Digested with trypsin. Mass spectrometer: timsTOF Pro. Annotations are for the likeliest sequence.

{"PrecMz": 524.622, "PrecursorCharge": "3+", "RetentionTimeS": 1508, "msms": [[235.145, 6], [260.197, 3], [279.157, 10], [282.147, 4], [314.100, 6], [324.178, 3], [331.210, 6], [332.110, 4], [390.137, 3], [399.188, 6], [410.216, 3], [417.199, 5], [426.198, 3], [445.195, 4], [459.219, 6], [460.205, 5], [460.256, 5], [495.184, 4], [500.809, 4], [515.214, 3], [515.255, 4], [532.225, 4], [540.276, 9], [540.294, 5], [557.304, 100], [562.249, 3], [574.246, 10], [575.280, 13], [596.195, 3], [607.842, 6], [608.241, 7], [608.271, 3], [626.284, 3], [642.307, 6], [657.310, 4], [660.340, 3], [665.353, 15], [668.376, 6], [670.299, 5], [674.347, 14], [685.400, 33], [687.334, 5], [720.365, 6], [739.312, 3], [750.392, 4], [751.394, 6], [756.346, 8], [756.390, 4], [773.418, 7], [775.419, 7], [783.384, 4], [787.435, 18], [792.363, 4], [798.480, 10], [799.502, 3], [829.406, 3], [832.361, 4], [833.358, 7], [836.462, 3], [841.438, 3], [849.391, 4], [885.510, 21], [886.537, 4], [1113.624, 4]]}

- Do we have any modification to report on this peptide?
  No, none.

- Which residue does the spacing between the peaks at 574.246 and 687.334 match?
  For a gap of 113.088, the match is leucine or isoleucine (L/I), with residue mass 113.084.

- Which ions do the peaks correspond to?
  279.16,y5^2+
314.10,internal DTD-H2O
331.21,y3
332.11,internal DTD
417.20,internal TDIS
445.20,internal DTDI
459.22,b4
460.21,internal KDTD
460.26,y4
540.28,y5-NH3
557.30,y5
574.25,b5
607.84,y11^2+
665.35,y12^2+
668.38,y6-NH3
670.30,b6-NH3
685.40,y6
687.33,b6
756.35,b7-H2O
798.48,y7
885.51,y8
1113.62,y10

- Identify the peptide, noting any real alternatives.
  NKDTDISIKPEGVR, 0.99

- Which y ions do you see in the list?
  y3, y4, y5, y6, y7, y8, y10, y11 and y12.

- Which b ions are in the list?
  b4, b5 and b6.